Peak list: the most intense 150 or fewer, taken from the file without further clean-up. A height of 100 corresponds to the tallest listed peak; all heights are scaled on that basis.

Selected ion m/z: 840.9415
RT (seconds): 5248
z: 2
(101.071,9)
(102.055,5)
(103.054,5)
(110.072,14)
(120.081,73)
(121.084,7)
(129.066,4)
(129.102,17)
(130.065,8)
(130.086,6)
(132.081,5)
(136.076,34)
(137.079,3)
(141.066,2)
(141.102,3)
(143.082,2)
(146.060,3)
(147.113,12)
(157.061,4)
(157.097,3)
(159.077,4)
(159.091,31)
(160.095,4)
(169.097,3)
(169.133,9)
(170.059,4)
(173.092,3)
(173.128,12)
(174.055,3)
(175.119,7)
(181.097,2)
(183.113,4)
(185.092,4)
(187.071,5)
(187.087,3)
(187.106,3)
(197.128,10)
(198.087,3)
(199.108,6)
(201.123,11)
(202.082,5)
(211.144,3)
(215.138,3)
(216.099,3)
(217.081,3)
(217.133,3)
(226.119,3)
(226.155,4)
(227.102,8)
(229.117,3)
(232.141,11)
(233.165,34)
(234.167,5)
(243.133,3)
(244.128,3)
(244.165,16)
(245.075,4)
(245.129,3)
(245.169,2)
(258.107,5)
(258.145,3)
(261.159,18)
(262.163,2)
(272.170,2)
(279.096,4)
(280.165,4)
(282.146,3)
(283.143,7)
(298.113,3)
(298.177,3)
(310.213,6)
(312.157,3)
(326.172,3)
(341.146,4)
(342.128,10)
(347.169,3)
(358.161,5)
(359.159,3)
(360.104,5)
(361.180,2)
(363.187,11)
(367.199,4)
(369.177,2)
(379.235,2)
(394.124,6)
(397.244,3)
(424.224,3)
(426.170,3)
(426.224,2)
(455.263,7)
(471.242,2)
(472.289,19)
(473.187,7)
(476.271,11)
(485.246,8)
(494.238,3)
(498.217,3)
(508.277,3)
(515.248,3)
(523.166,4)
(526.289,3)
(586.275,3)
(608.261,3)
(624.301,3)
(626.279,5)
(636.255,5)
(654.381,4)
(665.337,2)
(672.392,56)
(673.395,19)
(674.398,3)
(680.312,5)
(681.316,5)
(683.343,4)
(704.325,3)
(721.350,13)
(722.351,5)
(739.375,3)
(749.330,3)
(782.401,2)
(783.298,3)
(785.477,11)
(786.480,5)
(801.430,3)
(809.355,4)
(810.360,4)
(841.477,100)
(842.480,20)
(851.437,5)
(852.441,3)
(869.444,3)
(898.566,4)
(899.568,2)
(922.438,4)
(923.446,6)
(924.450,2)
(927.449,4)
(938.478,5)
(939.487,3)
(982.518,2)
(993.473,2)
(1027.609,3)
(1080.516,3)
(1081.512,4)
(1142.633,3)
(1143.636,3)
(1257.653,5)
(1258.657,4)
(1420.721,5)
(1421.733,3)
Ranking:
- LFYDDELIPVLSEK (firm)
Molecular formula: C79H121N15O25 | Calculated mass: 1679.8658 Da | Precursor error: +1.6 ppm | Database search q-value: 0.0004
Ions assigned: 147.113 [y1]; 363.187 [y3]; 476.271 [y4]; 672.392 [y6]; 785.477 [y7]; 898.566 [y8]; 1027.609 [y9]; 1142.633 [y10]; 1257.653 [y11]; 1420.721 [y12]; 261.159 [b2]; 424.224 [b3]; 129.102 [y1-H2O]; 130.086 [y1-NH3]; 258.145 [y2-H2O]; 654.381 [y6-H2O]; 233.165 [a2]; 310.213 [internal IPV]; 358.161 [internal DEL]; 360.104 [internal DDE]; 394.124 [internal YDD]; 397.244 [internal PVLS]; 471.242 [internal DELI]; 473.187 [internal DDEL]; 523.166 [internal YDDE]; 526.289 [internal PVLSE]; 102.055 [imm. E]; 120.081 [imm. F]; 136.076 [imm. Y]; 121.084 [imm. F 13C]; 137.079 [imm. Y 13C]; 234.167 [a2 13C]; 262.163 [b2 13C]; 673.395 [y6 13C]; 674.398 [y6 13C2]; 786.480 [y7 13C]; 899.568 [y8 13C]; 1143.636 [y10 13C]; 1258.657 [y11 13C]; 1421.733 [y12 13C]

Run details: The sample material stems from Drosophila melanogaster. Enzyme: trypsin. The measurements used Q Exactive as the mass spectrometer and HCD for fragmentation.